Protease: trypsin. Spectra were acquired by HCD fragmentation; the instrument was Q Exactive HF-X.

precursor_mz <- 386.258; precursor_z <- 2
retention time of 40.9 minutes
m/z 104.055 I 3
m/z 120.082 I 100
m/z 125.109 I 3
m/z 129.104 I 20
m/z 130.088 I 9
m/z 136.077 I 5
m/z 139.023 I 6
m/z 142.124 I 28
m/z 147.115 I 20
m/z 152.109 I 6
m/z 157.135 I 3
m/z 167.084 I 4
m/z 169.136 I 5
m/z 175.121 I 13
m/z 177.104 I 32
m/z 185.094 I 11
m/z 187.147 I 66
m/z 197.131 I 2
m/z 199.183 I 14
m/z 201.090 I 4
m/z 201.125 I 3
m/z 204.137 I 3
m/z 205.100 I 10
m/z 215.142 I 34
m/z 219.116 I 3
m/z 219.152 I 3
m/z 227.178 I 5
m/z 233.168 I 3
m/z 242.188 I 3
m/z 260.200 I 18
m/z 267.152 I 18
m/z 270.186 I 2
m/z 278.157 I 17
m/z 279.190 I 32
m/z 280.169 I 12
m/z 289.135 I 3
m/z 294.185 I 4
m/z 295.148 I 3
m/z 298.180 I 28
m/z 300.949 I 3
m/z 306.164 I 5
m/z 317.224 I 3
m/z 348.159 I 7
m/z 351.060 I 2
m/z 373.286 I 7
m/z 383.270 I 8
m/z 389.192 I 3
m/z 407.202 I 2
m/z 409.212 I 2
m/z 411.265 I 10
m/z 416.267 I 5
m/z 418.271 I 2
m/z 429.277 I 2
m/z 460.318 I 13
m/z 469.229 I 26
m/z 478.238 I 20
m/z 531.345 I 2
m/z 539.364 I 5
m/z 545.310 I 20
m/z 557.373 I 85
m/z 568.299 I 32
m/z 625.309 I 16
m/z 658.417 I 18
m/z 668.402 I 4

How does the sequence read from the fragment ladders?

The 2+ precursor ion, m/z 386.258, has neutral mass 770.501 Da.

y fragments, read from the C-terminus, starting with one water and one proton (19.018):
y1 147.115: +128.097 = K
y2 260.200: +113.085 = L/I
y3 373.286: +113.086 = L/I
y4 460.318: +87.032 = S
y5 557.373: +97.055 = P
y6 658.417: +101.044 = T
Whole peptide (MH+) minus the last y ion: 113.09 = L/I

The peptide ITPSILK is the match, with a theoretical mass of 770.490 Da. The masses do not tell L from I, so that choice is not read from the ladders.

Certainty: 0.99
Fragment ions:
147.115 → y1
260.200 → y2
373.286 → y3
460.318 → y4
557.373 → y5
279.190 → y5++
658.417 → y6
215.142 → b2
129.104 → y1-H2O
130.088 → y1-NH3
242.188 → y2-H2O
539.364 → y5-H2O
270.186 → y5-H2O++
197.131 → b2-H2O
294.185 → b3-H2O
187.147 → a2
280.169 → internal-PSI-H2O
298.180 → internal-PSI
411.265 → internal-PSIL